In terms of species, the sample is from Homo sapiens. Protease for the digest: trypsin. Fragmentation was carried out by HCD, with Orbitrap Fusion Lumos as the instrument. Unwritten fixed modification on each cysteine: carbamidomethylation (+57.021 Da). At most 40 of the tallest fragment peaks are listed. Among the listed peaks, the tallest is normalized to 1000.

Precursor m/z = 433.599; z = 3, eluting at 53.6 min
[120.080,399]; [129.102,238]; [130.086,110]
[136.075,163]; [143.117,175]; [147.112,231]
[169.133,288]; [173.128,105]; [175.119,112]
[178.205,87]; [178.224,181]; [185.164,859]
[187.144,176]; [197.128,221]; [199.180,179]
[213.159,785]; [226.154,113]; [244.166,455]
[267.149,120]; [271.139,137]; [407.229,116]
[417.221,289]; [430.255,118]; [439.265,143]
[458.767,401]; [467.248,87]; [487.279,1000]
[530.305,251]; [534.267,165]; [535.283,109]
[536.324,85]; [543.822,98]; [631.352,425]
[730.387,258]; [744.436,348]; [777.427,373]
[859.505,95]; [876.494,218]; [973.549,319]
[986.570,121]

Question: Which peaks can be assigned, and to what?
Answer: 147.112 = y(1), 244.166 = y(2), 407.229 = y(3), 535.283 = y(4), 777.427 = y(5), 876.494 = y(6), 973.549 = y(7), 487.279 = y(7)²⁺, 543.822 = y(8)²⁺, 213.159 = b(2), 129.102 = y(1)-H2O, 130.086 = y(1)-NH3, 226.154 = y(2)-H2O, 185.164 = a(2), 169.133 = int PV-CO, 197.128 = int PV, 439.265 = int PVK[GG], 534.267 = int K[GG]QY, 730.387 = int PVK[GG]QY, 136.075 = immonium Y

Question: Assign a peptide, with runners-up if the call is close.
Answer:
#1 VLIPVK[GG]QYPK (confidence 0.99)